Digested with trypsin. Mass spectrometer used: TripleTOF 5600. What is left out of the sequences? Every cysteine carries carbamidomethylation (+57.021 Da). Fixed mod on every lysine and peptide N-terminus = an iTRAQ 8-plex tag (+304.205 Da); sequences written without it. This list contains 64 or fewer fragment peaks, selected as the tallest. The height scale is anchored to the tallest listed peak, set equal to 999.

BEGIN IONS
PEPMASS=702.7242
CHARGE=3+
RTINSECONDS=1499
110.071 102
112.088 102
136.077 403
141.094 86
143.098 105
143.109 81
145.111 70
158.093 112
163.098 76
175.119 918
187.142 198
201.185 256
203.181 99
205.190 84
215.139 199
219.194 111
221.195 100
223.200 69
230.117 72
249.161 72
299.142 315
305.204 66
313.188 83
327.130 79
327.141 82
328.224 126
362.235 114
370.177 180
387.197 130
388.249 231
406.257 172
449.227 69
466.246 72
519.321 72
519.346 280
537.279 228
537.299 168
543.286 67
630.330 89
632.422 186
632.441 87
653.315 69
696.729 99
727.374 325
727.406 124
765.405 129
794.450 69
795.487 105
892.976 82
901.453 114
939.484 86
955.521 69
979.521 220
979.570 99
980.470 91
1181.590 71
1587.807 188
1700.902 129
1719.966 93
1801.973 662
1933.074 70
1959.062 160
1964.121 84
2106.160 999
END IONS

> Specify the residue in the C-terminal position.
It is arginine (R).

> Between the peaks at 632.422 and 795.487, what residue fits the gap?
The spacing comes out at 163.065. That corresponds to tyrosine (Y), residue mass 163.063.

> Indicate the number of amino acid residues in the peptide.
Its length is 16 residues.

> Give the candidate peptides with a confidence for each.
1. TIIYLNSNRPSGVPDR, probability 99%

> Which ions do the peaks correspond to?
112.088 -> immonium R-NH3; 136.077 -> immonium Y; 158.093 -> y1-NH3; 175.119 -> y1; 370.177 -> y3-NH3; 387.197 -> y3; 406.257 -> b1; 519.346 -> b2; 543.286 -> y5; 630.330 -> y6; 632.422 -> b3; 696.729 -> p-H2O+++; 727.374 -> y7; 795.487 -> b4; 979.521 -> y9-H2O; 1587.807 -> y14; 1700.902 -> y15; 1719.966 -> b13; 2106.160 -> p

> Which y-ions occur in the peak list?
y1, y3, y5, y6, y7, y14 and y15.

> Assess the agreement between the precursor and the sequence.
Theoretical m/z 702.7251; mass error -1.3 ppm.

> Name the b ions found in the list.
b1, b2, b3, b4 and b13.

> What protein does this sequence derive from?
Ig lambda variable (A0A291NH71), residues 61 to 76.